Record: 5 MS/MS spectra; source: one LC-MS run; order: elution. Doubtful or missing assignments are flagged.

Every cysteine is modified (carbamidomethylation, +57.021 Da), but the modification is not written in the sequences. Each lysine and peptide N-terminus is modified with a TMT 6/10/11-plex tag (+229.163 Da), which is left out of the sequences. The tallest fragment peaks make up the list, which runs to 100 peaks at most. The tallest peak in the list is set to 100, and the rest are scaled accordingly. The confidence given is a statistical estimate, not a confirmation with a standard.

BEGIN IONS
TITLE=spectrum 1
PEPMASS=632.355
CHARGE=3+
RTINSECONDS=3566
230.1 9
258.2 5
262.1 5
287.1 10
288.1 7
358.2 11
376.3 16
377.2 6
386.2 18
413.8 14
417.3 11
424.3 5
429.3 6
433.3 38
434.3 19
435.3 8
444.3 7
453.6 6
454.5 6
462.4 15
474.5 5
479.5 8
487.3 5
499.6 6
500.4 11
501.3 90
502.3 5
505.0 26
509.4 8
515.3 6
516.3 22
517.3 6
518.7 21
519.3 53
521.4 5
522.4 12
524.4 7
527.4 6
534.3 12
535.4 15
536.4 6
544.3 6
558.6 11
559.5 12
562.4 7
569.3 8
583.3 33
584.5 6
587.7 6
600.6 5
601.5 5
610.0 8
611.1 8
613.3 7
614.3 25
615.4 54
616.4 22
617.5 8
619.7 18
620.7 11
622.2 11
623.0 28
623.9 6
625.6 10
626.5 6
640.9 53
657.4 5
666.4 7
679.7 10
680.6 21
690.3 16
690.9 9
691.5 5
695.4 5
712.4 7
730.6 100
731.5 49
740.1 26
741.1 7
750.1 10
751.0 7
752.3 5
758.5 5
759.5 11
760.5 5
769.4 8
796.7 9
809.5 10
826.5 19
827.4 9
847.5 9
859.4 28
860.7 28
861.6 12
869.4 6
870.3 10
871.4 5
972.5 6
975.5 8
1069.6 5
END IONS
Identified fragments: y3 +IER (417.3), y4 +V (516.3), y5 +V (615.4), y7 +ED (859.4), y8 +L (972.5), y9 +P (1069.6), y9(2+) (535.4), b1 +R (386.2), b3 +AS (544.3), b6 +PAG (769.4), b7 +G (826.5), b7(2+) (413.8), b8(2+) +P (462.4), b10(2+) +LE (583.3), b11(2+) +D (640.9), b12(2+) +V (690.9), b13(2+) +V (740.1), b14(2+) +I (796.7), y2-17 (287.1), b5-17 (695.4), b7-17 (809.5), a1 (358.2), a2 (429.3), y4 isotope (517.3), y5 isotope (616.4), b7 isotope (827.4)
Suggested sequence: RASPAGGPLEDVVIER - confident
Peptide ends: one end was not made by the enzyme

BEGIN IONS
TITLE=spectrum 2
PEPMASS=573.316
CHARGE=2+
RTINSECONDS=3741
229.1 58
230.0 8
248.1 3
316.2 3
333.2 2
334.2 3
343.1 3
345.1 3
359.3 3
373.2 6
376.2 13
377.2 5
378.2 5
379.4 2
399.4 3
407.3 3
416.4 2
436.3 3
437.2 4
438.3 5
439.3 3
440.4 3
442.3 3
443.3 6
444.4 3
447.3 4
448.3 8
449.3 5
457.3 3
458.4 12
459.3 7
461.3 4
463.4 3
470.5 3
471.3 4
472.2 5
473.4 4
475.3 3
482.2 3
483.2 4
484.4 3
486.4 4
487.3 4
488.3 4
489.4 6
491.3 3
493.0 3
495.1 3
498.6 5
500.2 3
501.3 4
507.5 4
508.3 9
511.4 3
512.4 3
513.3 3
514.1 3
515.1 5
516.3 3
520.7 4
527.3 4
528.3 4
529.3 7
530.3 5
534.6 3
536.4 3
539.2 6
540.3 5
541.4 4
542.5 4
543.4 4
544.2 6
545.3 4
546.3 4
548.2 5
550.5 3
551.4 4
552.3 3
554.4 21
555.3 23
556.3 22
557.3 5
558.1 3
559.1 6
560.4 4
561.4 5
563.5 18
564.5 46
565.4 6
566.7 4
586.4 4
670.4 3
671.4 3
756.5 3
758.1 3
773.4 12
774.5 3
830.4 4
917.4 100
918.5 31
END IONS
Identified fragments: y2 +PL (229.1), y3 +S (316.2), y4 +G (373.2), y5 +V (472.2), b5 (773.4), b6 +G (830.4), b7 +S (917.4), parent-18(2+) (564.5), b5 isotope (774.5), b7 isotope (918.5)
Suggested sequence: TVEDVGSPL - probable
Peptide ends: one end was not made by the enzyme

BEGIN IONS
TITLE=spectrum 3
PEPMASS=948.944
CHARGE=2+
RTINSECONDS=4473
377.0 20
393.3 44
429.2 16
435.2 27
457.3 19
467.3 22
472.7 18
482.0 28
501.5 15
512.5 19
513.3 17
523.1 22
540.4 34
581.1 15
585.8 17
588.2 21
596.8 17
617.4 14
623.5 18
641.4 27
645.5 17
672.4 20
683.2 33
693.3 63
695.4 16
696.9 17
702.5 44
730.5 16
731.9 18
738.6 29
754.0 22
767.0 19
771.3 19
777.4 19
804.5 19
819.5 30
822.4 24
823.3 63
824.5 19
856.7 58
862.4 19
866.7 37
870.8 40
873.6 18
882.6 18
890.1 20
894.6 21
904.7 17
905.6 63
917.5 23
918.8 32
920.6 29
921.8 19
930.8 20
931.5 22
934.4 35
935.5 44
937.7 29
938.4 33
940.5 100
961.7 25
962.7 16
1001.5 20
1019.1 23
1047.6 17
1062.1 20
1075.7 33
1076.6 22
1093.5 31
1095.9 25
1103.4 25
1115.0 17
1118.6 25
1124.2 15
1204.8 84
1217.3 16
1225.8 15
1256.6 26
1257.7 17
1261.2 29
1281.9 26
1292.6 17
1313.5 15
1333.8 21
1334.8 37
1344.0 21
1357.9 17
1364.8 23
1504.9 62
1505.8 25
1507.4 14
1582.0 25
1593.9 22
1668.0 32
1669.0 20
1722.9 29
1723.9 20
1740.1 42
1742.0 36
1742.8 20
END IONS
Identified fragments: y3 +MER (435.2), y5 +EE (693.3), y6 +E (822.4), y7 +L (935.5), y9 +SA (1093.5), y10 +Y (1256.6), y11 +T (1357.9), y12 +F (1504.9), b1 +Y (393.3), b2 +F (540.4), b3 +T (641.4), b4 +Y (804.5), b7 +SAL (1075.7), b8 +E (1204.8), b9 +E (1333.8), b11 +EM (1593.9), b12 +E (1722.9), y7-18 (917.5), b3-18 (623.5), b5-18 (873.6), a2 (512.5), b7 isotope (1076.6), y10 isotope (1257.7), y12 isotope (1505.8), b12 isotope (1723.9)
Suggested sequence: YFTYSALEEEMER - confident
Peptide ends: one end was not made by the enzyme

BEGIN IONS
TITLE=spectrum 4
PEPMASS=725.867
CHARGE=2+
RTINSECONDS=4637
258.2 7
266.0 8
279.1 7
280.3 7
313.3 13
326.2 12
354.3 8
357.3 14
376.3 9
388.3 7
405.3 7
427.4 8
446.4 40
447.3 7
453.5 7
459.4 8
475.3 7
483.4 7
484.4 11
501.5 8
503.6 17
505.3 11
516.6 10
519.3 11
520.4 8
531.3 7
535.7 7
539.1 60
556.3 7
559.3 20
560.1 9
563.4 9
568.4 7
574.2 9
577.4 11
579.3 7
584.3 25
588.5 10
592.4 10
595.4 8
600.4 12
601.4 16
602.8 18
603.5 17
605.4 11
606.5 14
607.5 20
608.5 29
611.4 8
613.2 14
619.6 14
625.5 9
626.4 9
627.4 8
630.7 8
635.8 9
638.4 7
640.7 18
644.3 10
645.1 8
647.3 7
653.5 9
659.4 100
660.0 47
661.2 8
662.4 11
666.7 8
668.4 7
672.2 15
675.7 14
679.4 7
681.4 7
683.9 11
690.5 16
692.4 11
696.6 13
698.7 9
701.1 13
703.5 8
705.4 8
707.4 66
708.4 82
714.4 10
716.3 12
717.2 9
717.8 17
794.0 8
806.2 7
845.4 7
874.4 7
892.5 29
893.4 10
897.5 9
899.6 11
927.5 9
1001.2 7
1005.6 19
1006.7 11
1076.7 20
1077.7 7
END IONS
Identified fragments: b3 +SEM (577.4), b6 +ESV (892.5), b8 +LA (1076.7), y3-18 (357.3), y4 or b2 (446.4), y9 or b7 (1005.6), b6 isotope (893.4), b8 isotope (1077.7)
Suggested sequence: SEMESVLAQLD - possible

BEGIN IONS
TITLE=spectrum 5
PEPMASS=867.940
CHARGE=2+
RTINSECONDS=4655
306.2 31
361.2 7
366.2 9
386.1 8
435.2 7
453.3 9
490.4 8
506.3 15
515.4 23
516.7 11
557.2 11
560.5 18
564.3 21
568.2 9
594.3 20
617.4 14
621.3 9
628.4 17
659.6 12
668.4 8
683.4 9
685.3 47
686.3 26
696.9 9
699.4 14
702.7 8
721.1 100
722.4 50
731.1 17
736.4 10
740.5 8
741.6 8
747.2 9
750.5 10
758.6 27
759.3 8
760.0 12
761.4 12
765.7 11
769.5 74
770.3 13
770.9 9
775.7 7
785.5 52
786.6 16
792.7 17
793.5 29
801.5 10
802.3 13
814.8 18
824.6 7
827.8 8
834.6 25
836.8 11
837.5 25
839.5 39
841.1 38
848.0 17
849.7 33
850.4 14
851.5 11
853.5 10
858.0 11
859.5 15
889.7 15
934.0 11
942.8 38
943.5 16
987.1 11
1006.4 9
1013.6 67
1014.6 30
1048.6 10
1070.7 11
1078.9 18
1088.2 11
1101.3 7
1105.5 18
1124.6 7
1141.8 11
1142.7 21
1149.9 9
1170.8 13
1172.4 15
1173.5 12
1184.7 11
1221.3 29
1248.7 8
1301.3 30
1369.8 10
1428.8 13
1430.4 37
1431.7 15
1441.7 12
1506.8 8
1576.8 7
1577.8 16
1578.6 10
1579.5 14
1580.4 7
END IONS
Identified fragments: y3 +AEF (366.2), y5 +DI (594.3), y7 +GA (722.4), y8 +A (793.5), y11 +ALA (1048.6), y13 +AE (1248.7), b6 (758.6), b8 +LA (942.8), b9 +A (1013.6), b10 +G (1070.7), b11 +A (1141.8), b13 +DI (1369.8), b6-18 (740.5), b7-18 (853.5), b11-17 (1124.6), b9 isotope (1014.6)
Suggested sequence: EGAAEALAAGADIAEF - confident
Peptide ends: one end was not made by the enzyme

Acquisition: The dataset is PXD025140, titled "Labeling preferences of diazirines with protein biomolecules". Source species: Homo sapiens. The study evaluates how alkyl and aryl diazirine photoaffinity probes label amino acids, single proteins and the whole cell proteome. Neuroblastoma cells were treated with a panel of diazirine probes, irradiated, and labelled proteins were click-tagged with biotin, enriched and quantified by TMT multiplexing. The sample: strain: SK-N-SH; material: cells; extract: streptavidin enrichment of probe-labelled proteins, tryptic peptides; fraction: fraction 2. Proteolytic enzyme: trypsin. Peptides were fragmented with CID and the spectra were recorded on Orbitrap Fusion. Expect fragment mass errors of up to 0.5 m/z.